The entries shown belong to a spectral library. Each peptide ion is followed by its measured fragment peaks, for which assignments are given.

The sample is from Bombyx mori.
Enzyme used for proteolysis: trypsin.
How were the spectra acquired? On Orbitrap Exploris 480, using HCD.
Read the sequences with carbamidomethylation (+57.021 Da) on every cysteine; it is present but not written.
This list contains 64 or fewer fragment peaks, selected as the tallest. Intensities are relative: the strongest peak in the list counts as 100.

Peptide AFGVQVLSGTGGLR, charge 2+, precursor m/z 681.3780
157.097 | 8 = int. GV
158.093 | 3 = y1-NH3
162.092 | 3
175.119 | 18 = y1
182.129 | 3
183.113 | 3
191.118 | 47 = a2
200.140 | 8 = int. VQ-CO
205.098 | 4 = int. FG
217.134 | 19
219.113 | 40 = b2
228.135 | 19 = int. VQ
245.129 | 7
276.135 | 75 = b3
276.167 | 3
285.156 | 22 = int. GVQ
299.173 | 3
304.166 | 4 = int. FGV
329.196 | 4
330.183 | 3
333.189 | 16
347.209 | 28 = a4
359.174 | 4
375.203 | 14 = b4
384.224 | 5 = int. GVQV
385.221 | 4 = y4-NH3
402.250 | 6 = y4
432.224 | 4 = int. FGVQ
448.217 | 7
458.245 | 4
485.279 | 13
486.235 | 7 = b5-NH3
503.279 | 8
543.289 | 3 = y6-NH3
560.316 | 29 = y6
561.308 | 15
562.303 | 3
574.334 | 3
601.785 | 5
602.323 | 4
610.295 | 7
610.799 | 8
629.336 | 4 = y7-H2O
630.323 | 3 = y7-NH3
631.304 | 3
647.349 | 75 = y7
742.421 | 4 = y8-H2O
747.389 | 7
748.381 | 4
760.433 | 100 = y8
859.502 | 68 = y9
861.423 | 10
958.441 | 3
969.568 | 7
970.537 | 19 = y10-NH3
975.469 | 21
987.561 | 93 = y10
1086.632 | 6 = y11
1087.618 | 3
1105.530 | 3
1122.531 | 13
1126.630 | 3 = y12-NH3
1143.651 | 27 = y12
1219.591 | 5
Reliability: 90%